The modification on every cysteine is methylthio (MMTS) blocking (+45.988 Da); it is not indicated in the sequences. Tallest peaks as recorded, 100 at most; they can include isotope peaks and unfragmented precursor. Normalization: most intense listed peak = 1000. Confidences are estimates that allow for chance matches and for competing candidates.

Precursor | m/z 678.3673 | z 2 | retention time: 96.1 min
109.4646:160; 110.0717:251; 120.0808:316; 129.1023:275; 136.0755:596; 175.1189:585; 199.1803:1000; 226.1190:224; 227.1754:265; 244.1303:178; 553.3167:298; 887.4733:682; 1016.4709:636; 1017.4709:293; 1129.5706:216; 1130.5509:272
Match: LIICNVTGIAHR, 90%
Theoretical neutral mass: 1354.7213 Da
Error: -1.0 ppm
Bonds covered: 4 of 11
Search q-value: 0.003
Taxon: Homo sapiens
Measured neutral mass: 1354.720 Da
Stretches of unproven order: C4-T7, G8-H11
Peak labels: a2 at 199.18, y9 at 1016.47, y1 at 175.12, y5 at 553.32, y9 iso1 at 1017.47, b2 at 227.18, imm. H at 110.07, y10 at 1129.57

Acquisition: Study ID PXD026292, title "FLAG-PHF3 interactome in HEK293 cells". This one is from Homo sapiens. Recorded for this sample: strain: HEK293T; material: cells (anti-FLAG immunoprecipitate); time: 48 h after transfection; extract: glycine eluate, trypsin digest. Protease: trypsin. MS2 spectra: HCD, acquired on Q Exactive.